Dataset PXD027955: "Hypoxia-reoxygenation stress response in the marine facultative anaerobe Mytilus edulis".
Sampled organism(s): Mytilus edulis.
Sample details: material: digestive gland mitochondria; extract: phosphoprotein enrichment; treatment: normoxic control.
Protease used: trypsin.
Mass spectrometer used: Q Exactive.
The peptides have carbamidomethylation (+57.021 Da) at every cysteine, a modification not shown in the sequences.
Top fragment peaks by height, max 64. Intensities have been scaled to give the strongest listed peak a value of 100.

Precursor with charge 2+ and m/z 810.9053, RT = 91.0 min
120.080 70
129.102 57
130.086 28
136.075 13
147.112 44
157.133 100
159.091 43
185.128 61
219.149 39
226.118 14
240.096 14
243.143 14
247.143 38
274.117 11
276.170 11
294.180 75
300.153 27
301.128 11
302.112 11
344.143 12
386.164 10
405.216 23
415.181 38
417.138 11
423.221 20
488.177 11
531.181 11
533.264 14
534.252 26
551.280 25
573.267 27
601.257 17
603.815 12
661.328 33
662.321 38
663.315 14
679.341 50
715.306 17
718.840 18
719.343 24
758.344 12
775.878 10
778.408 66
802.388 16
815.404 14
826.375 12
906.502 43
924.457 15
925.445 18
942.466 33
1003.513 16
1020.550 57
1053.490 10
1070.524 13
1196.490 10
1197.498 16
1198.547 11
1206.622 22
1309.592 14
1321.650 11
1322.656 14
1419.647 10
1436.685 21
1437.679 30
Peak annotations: Imm-F at 120.08; y1-H2O+ at 129.10; y1-NH3+ at 130.09; y1+ at 147.11; a2+ at 157.13; Imm-W at 159.09; b2+ at 185.13; int. NK at 243.14; int. DW-CO at 274.12; y2-H2O+ at 276.17; y2+ at 294.18; b3+ at 300.15; int. WN at 301.13; int. DW at 302.11; int. LDD at 344.14; int. QQE at 386.16; y3-H2O+ at 405.22; b4+ at 415.18; int. DDW at 417.14; y3+ at 423.22; int. DDWN at 531.18; y4-NH3+ at 534.25; y4+ at 551.28; a5+ at 573.27; b5+ at 601.26; y9++ at 603.82; y10++ at 661.33; y5+ at 679.34; b6+ at 715.31; y11++ at 718.84; y11++ 13C at 719.34; y6+ at 778.41; precursor-NH3++ at 802.39; b7-NH3+ at 826.38; y7+ at 906.50; b8-H2O+ at 924.46; b8-NH3+ at 925.45; b8+ at 942.47; y8-NH3+ at 1003.51; y8+ at 1020.55; b9-NH3+ at 1053.49; b9+ at 1070.52; y9+ at 1206.62; y10+ at 1321.65; y10+ 13C at 1322.66; y11-NH3+ at 1419.65; y11+ at 1436.69; y11+ 13C at 1437.68
Potential peptides: {"ALDDWNKVQQEFK": "99%"}
Mods: none
Formula: C73H109N19O23
Calculated mass: 1619.7944 Da
Share of listed intensity explained: 83%
Bonds covered: 11 of 12
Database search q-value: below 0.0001
Protein's organism: Mytilus edulis
Precursor neutral mass: 1619.796 Da